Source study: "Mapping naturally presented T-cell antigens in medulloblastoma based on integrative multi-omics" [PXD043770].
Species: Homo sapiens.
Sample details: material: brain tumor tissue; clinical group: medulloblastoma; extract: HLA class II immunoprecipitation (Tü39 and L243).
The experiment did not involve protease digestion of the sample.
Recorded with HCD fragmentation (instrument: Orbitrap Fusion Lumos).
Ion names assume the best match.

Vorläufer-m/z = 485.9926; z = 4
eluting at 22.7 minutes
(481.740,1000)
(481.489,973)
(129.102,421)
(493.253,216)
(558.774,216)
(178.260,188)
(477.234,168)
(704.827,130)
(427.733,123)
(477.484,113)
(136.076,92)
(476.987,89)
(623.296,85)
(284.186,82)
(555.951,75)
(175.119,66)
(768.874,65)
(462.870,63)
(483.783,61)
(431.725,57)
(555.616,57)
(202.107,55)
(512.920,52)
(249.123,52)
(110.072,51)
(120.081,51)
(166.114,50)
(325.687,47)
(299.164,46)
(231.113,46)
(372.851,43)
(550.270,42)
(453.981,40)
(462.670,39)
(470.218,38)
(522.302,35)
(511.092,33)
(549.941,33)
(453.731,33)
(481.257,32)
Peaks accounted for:
175.119	y1
166.114	y2++
299.164	y4++
427.733	y6++
493.253	y7++
558.774	y8++
372.851	y8+++
623.296	y9++
704.827	y10++
470.218	y10+++
768.874	y11++
512.920	y11+++
555.616	y12+++
453.731	y13++++
249.123	a2
481.489	parent-H2O++++
481.740	parent-NH3++++
110.072	imm H
120.081	imm F
136.076	imm Y
453.981	y13++++ 13C
555.951	y12+++ 13C
Putative IDs: {"EFKKYEMMKEHERR": 0.99}
Chemical formula: C84H133N25O24S2
Calculated monoisotopic mass: 1939.9397 Da
Precursor mass error: +0.8 ppm
Cleavages seen: 11 of 13
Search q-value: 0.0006
Residues whose order the peaks leave open: K9-E10, H11-E12